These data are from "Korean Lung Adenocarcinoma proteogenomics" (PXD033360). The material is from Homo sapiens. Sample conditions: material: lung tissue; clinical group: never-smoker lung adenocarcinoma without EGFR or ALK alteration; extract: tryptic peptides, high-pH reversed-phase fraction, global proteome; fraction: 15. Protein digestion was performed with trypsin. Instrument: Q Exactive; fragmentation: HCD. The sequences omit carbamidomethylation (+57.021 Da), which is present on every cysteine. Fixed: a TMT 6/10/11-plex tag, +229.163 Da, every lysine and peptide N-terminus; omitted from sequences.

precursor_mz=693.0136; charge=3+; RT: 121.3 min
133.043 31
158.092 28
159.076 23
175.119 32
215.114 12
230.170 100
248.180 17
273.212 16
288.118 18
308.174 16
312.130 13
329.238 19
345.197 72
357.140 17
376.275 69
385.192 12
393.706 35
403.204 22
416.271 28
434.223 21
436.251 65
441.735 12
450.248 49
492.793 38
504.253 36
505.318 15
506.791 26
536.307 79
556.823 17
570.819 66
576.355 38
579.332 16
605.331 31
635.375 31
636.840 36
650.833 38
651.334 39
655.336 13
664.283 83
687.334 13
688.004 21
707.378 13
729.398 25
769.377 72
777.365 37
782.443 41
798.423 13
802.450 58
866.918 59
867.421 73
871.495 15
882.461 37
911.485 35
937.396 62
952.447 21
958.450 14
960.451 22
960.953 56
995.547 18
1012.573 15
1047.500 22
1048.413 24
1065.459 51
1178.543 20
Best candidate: DNRGNLLQCICTGNGR
ID confidence: 0.99
Runners-up: -
Mods: only the fixed ones | Formula: C79[13C]4H142N29[15N]O28S2 | Monoisotopic mass: 2076.0156 Da | Precursor error: +1.6 ppm | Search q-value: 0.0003 | Species: Homo sapiens | Order not shown by the fragments: N2-R3, G4-N5, G13-G15
Explained peaks: imm. C(cam) 133.043, y1-NH3 158.092, int TG 159.076, y1 175.119, y2-NH3 215.114, intact tag 230.170, b3++ 308.174, b1 345.197, b5-NH3++ 385.192, b5++ 393.706, y4 403.204, b6-NH3++ 441.735, b6++ 450.248, y5 504.253, b7++ 506.791, b8++ 570.819, b9++ 650.833, b9++ isotope 651.334, b4-NH3 655.336, y6 664.283, precursor-NH3+++ 687.334, b10++ 707.378, b5-NH3 769.377, y7 777.365, y15++ 866.918, y15++ isotope 867.421, b6-NH3 882.461, y8 937.396, b7-NH3 995.547, b7 1012.573, y9 1065.459, y10 1178.543